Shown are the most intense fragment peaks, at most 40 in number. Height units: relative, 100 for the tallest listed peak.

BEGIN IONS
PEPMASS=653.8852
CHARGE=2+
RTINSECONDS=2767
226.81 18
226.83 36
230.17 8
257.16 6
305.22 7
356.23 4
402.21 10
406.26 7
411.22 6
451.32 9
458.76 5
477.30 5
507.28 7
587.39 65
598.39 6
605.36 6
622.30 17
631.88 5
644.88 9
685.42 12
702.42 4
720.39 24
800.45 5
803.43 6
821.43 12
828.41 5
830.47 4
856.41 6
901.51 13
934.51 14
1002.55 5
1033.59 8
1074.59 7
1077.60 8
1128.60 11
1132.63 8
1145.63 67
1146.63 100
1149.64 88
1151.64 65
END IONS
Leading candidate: (tmtpro)-TAQDTIVVR (99%)
Modifications: a TMTpro tag on the N-terminus
Molecular formula: C50[13C]7H100N14[15N]2O18
Calculated monoisotopic mass: 1305.7577 Da
Precursor error: -1.4 ppm
Explained intensity: 27%
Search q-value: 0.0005
Protein's organism: Bdellovibrio bacteriovorus
Peak identities:
mz,ion
257.16,y2-NH3
305.22,intact tag
356.23,y3-NH3
406.26,b1
477.30,b2
587.39,y5
605.36,b3
644.88,precursor-H2O 2+
702.42,y6
720.39,b4
803.43,b5-H2O
821.43,b5
830.47,y7
901.51,y8
934.51,b6
1033.59,b7

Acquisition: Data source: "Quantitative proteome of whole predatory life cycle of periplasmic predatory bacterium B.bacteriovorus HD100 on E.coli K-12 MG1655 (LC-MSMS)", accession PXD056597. Species sampled: Bdellovibrio bacteriovorus HD100. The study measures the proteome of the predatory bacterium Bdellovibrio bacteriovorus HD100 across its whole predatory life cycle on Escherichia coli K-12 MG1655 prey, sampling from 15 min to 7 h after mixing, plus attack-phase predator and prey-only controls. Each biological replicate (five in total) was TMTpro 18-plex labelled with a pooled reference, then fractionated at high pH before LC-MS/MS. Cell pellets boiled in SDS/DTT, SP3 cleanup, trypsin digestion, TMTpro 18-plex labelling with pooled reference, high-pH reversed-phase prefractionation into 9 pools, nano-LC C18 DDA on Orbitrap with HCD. Conditions of this sample: strain: HD100 and K-12 MG1655; material: cell pellet; genotype: wild type; medium: Ca/HEPES buffer. Digest: trypsin. MS instrument: Orbitrap Fusion Lumos.